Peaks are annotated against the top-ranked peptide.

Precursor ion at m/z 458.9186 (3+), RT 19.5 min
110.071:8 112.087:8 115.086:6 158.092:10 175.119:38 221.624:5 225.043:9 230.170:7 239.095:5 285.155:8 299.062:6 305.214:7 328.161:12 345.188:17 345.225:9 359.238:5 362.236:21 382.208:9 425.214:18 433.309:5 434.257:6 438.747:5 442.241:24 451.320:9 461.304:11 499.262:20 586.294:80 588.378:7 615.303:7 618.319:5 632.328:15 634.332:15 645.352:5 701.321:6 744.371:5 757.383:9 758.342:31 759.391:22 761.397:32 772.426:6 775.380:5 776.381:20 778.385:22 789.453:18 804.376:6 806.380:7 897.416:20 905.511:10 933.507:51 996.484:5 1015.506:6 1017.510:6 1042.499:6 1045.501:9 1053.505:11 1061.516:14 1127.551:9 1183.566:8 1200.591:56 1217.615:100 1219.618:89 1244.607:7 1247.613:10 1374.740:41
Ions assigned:
m/z 112.087: imm. R-NH3
m/z 158.092: y1-NH3+
m/z 175.119: y1+
m/z 221.624: y4++
m/z 305.214: tag ion
m/z 328.161: y3-NH3+
m/z 345.188: y3+
m/z 362.236: b1+
m/z 425.214: y4-NH3+
m/z 433.309: a2+
m/z 438.747: b6++
m/z 442.241: y4+
m/z 461.304: b2+
m/z 499.262: y5+
m/z 586.294: y6+
m/z 701.321: y7+
m/z 758.342: y8+
m/z 772.426: b5-NH3+
m/z 789.453: b5+
m/z 897.416: y9-NH3+
m/z 905.511: a7+
m/z 933.507: b7+
m/z 996.484: y10-NH3+
m/z 1374.740: precursor+
Hits:
#1 [TMTpro]-GVRGDSGPP[Oxidation]GR 75%
Measured neutral mass: 1373.734 Da

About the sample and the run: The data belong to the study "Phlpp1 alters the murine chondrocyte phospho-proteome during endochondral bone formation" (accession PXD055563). Sample: Mus musculus. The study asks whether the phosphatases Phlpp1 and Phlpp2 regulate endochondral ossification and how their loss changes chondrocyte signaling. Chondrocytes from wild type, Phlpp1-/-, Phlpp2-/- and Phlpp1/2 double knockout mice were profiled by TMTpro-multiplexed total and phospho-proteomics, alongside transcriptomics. Sample conditions: material: chondrocytes; extract: total protein (unenriched); fraction: 06. Protein digestion was performed with trypsin. MS used: Orbitrap Fusion Lumos.